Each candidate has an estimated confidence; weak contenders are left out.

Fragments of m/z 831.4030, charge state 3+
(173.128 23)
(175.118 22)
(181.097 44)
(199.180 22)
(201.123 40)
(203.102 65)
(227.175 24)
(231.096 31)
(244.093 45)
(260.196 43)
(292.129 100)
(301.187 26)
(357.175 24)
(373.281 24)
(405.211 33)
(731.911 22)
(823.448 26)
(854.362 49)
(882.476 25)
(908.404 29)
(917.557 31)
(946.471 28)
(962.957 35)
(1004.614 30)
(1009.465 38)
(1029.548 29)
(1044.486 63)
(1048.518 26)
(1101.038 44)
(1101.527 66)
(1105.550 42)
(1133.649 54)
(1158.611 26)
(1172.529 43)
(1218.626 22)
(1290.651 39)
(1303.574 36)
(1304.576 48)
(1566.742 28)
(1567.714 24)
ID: YQLYTGAEPTTSEFTVLMHGPK plus a sodium ion in place of a proton (+21.982 Da), site not determined
Confidence in the match: 40%
Matched peaks: b2 292.13 | y19²⁺ 1044.49 | y20²⁺ 1101.04 | y18²⁺ 962.96 | b3 405.21 | b8-H2O 908.40 | y9 1029.55 | y14 1566.74 | y3 301.19 | y8 882.48

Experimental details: Material from Mus musculus was analysed. Tissue proteins run briefly into an SDS-PAGE gel, single band excised, trypsin digested; label-free shotgun LC-MS/MS on a Q Exactive HF; Mascot search against mouse SwissProt. The digesting enzyme was trypsin. Acquisition details: instrument Q Exactive HF, fragmentation HCD.